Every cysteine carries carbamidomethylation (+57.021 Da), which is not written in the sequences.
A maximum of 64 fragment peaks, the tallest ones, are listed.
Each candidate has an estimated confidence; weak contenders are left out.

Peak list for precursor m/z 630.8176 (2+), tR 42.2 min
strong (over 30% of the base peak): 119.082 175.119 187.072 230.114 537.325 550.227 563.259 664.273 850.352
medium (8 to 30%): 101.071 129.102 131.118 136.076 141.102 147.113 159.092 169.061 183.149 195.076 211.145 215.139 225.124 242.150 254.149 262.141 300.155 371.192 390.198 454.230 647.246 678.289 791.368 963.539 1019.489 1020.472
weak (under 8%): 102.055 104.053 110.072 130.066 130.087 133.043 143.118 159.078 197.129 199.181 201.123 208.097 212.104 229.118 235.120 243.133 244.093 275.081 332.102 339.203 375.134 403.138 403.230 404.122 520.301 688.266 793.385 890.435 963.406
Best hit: LQEVIDICDR - 99%
Formula: C52H89N15O19S
Calculated monoisotopic mass: 1259.6180 Da
Precursor error: +2.1 ppm
Explained intensity: 18%
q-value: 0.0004
Measured neutral mass: 1259.621 Da
Order not shown by the fragments: L1-Q2, I7-D9
Assignments:
y1	175.119
y4	563.259
y5	678.289
y6	791.368
y7	890.435
y8	1019.489
b2	242.150
b3	371.192
b2-NH3	225.124
Imm-Q	101.071
Imm-E	102.055
Imm-C(cam)	133.043
Probably co-isolated: EGILWNCGADK, 2+, precursor 631.80. Ions: y1 147.113, b2 187.072, y2 262.141, b3 300.155, y4 390.198, y5 550.227, y6 664.273, y7 850.352

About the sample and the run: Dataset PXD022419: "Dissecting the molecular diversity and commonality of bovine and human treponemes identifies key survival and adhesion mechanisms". Experimental condition: organism: Treponema pedis; material: cell pellet. Digest: trypsin. Measured on Q Exactive.